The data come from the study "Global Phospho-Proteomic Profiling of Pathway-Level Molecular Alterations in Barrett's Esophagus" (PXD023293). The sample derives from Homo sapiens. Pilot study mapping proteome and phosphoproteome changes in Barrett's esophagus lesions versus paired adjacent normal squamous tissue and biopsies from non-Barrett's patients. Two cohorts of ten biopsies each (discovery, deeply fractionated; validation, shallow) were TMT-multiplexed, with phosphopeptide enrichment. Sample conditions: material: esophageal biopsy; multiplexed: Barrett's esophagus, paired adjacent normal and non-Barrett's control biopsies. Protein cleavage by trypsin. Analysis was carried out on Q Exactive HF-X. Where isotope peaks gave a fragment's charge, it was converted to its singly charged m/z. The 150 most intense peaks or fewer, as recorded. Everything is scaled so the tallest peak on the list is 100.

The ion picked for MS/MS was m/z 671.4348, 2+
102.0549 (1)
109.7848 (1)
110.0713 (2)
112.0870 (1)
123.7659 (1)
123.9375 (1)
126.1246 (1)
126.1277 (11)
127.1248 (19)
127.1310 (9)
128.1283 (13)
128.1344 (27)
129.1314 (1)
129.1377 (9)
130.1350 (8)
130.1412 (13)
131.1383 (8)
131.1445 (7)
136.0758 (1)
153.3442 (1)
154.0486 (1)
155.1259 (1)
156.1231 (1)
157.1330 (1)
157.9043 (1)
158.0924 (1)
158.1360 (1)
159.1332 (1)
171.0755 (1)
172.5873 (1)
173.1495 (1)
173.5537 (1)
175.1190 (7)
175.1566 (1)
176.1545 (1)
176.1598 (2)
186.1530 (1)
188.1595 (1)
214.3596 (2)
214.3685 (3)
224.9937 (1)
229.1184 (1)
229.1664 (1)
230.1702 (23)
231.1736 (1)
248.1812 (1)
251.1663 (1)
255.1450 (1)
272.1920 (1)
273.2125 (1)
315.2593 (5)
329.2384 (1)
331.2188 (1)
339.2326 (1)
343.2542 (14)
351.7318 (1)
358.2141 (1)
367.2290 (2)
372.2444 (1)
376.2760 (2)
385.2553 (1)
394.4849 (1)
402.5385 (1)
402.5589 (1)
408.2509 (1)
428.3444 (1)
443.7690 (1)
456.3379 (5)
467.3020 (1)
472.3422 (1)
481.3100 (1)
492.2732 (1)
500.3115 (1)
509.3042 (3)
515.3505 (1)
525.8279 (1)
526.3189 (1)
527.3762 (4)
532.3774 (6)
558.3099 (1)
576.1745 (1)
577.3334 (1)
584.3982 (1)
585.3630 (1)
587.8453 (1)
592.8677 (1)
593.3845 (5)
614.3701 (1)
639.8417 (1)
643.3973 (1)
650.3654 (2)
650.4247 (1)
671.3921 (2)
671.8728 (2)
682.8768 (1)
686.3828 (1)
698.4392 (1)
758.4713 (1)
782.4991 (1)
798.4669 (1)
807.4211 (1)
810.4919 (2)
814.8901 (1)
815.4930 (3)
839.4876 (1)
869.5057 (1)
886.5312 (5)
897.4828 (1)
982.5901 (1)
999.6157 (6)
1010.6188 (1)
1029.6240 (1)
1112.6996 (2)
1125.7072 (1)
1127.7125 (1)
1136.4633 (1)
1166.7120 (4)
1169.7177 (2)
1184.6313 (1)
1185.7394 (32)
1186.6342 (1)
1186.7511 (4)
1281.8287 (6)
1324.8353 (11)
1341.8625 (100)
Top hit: (tmt)-LIAGPEK(tmt)R
Match probability: 99%
Alternative assignments: none
Modifications: a TMT 6/10/11-plex tag on the N-terminus and a TMT 6/10/11-plex tag on K7; Calculated mass: 1340.8546 Da; Taxon: Homo sapiens
Fragment assignments:
  102.0549 Imm-E
  112.0870 Imm-R-NH3
  126.1246 reporter ion
  126.1277 reporter ion
  127.1248 reporter ion
  127.1310 reporter ion
  128.1283 reporter ion
  128.1344 reporter ion
  129.1314 reporter ion
  129.1377 reporter ion
  130.1350 reporter ion
  130.1412 reporter ion
  131.1383 reporter ion
  131.1445 reporter ion
  158.0924 y1-NH3
  175.1190 y1
  230.1702 whole tag
  231.1736 whole tag 13C
  315.2593 a1
  343.2542 b1
  408.2509 y5^2
  428.3444 a2
  443.7690 y6^2
  456.3379 b2
  500.3115 y7^2
  515.3505 y2-NH3
  527.3762 b3
  532.3774 y2
  584.3982 b4
  758.4713 y4
  782.4991 a6
  798.4669 y5-NH3
  810.4919 b6
  815.4930 y5
  869.5057 y6-NH3
  886.5312 y6
  982.5901 y7-NH3
  999.6157 y7
  1341.8625 parent